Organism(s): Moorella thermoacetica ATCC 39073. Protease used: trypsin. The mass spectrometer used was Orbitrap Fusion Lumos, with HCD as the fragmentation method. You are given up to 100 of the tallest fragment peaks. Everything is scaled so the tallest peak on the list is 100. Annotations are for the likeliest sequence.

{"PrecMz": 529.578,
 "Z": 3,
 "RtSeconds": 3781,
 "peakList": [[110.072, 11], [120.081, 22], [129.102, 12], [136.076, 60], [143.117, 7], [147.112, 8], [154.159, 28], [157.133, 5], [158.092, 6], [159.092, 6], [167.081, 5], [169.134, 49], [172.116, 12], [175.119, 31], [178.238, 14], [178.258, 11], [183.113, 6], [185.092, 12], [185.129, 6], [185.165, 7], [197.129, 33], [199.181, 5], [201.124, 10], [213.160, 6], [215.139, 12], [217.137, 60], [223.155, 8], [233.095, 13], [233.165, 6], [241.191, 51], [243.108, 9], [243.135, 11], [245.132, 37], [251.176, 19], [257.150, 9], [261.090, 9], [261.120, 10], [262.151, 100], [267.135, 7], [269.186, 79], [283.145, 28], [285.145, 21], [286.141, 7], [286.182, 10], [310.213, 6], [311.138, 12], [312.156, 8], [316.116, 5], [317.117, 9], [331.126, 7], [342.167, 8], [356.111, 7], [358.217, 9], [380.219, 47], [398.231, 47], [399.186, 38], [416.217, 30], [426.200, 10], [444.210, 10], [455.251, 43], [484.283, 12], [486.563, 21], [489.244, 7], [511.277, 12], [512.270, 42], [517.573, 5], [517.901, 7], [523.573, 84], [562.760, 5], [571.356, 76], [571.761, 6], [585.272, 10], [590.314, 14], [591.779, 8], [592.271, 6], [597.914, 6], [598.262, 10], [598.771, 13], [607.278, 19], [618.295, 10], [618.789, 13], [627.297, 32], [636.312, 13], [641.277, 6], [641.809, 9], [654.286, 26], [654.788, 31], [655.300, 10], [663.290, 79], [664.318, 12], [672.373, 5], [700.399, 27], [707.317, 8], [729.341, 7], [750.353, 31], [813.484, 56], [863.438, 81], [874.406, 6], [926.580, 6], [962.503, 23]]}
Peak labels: 175.119 y1 | 262.151 y2 | 571.761 y11++ | 607.278 y12++ | 729.341 y14++ | 486.563 y14+++ | 261.090 b2 | 158.092 y1-NH3 | 562.760 y11-H2O++ | 598.771 y12-NH3++ | 655.300 y13-NH3++ | 585.272 b6-H2O | 233.095 a2 | 523.573 precursor-H2O+++
Leading candidate: EMLATGAQGLSLDSR with a calcium ion in place of two protons (+37.947 Da) (unlocalised)
Certainty: 0.35